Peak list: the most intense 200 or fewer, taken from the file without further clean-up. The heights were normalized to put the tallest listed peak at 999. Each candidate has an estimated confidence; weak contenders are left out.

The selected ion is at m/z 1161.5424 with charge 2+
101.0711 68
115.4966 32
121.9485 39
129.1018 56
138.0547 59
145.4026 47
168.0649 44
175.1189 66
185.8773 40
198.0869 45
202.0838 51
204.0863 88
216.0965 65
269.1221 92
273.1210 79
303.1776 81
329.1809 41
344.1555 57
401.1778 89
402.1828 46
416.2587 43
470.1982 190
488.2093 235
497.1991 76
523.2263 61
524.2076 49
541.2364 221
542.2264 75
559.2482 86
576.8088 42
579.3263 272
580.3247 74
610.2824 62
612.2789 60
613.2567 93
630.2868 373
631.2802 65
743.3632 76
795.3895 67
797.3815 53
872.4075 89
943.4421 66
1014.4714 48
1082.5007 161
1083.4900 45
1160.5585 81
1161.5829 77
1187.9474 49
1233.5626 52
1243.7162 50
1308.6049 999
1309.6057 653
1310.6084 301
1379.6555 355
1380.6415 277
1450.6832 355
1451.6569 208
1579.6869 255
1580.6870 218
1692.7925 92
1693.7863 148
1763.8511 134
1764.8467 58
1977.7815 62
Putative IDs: {"[Carbamidomethyl]-ASANSAALEAAPESAETDYLAGR": "65%"}
Explained peaks:
101.0711  a1
175.1189  y1
198.0869  b2-18
202.0838  internal NS
216.0965  b2
269.1221  b3-18
273.1210  internal SAN
303.1776  y3
344.1555  internal ANSA
401.1778  b4
402.1828  b4 isotope
416.2587  y4
470.1982  b5-18
488.2093  b5
541.2364  b6-18
542.2264  b6-17
559.2482  b6
579.3263  y5
580.3247  y5 isotope
612.2789  b7-18
613.2567  b7-17
630.2868  b7
743.3632  b8
795.3895  y7
872.4075  b9
943.4421  b10
1014.4714  b11
1082.5007  y10
1308.6049  y12
1309.6057  y12 isotope
1310.6084  y12 2nd isotope
1379.6555  y13
1380.6415  b15-18
1450.6832  y14
1692.7925  y16
1693.7863  y16 isotope
1763.8511  y17
1764.8467  y17 isotope

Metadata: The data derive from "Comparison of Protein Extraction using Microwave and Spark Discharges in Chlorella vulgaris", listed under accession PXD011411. The material is from Chlorella vulgaris. Sample conditions: material: whole cells; treatment: spark discharge; extract: pellet; time: directly processed. Digestion of the proteins employed trypsin. Peptides were fragmented with HCD and the spectra were recorded on Q Exactive.